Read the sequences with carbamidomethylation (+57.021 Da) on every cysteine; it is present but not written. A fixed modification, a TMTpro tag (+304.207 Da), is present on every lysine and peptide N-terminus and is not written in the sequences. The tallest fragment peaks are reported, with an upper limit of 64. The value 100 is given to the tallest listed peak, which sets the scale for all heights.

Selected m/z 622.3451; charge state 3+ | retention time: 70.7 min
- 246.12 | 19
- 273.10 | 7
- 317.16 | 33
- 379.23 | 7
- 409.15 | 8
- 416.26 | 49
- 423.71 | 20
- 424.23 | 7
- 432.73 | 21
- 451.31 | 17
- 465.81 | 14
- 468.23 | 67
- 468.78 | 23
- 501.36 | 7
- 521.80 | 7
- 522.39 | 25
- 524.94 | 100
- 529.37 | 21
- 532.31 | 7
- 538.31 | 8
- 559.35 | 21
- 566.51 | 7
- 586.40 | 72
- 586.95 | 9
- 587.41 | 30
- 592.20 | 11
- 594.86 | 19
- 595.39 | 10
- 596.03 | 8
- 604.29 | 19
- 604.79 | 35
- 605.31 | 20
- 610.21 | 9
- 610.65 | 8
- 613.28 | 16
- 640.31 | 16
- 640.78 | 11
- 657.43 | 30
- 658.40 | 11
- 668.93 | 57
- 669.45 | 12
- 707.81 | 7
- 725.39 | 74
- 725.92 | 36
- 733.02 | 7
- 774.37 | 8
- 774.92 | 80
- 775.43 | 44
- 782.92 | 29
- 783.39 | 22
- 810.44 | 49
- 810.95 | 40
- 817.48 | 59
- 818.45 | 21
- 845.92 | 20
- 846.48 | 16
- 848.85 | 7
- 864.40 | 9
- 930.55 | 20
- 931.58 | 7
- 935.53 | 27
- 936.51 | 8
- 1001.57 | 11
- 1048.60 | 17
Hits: {"GLGSSSAAICAGIVAAR": 0.99}
Modified residues: only the fixed ones | Calculated monoisotopic mass: 1864.0161 Da | Precursor error: -1.4 ppm | Explained intensity: 62% | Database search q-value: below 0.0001 | Source protein: Homoserine kinase (thrB, A0A291QFV4) | Residues: 99-115 | Taxon: Streptomyces formicae | Order not shown by the fragments: G1-G3, S4-A7
Peaks accounted for: {"y(2)": 246.12, "y(3)": 317.16, "y(8)²⁺": 409.15, "y(4)": 416.26, "y(9)²⁺": 465.81, "b(8)²⁺": 468.23, "y(10)²⁺": 501.36, "b(9)²⁺": 524.94, "y(5)": 529.37, "b(3)": 532.31, "y(6)": 586.40, "b(10)²⁺": 604.79, "b(11)²⁺ or y(7)-NH3": 640.31, "y(7)": 657.43, "y(7) isotope": 658.40, "b(12)²⁺": 668.93, "b(13)²⁺": 725.39, "b(14)²⁺": 774.92, "b(15)²⁺": 810.44, "y(8)": 817.48, "y(8) isotope": 818.45, "b(16)²⁺": 845.92, "b(7)": 864.40, "y(9)": 930.55, "y(9) isotope": 931.58, "b(8)": 935.53, "b(8) isotope": 936.51, "y(10)": 1001.57, "b(9)": 1048.60}

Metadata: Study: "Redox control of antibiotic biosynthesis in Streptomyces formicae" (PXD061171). The sample comes from Streptomyces formicae. Experimental condition: material: whole-cell biomass; medium: SFM agar; time: 5 days growth. The sample was digested using trypsin. Setup: Orbitrap Eclipse, CID. MS2 resolution: low (0.5 m/z tolerance).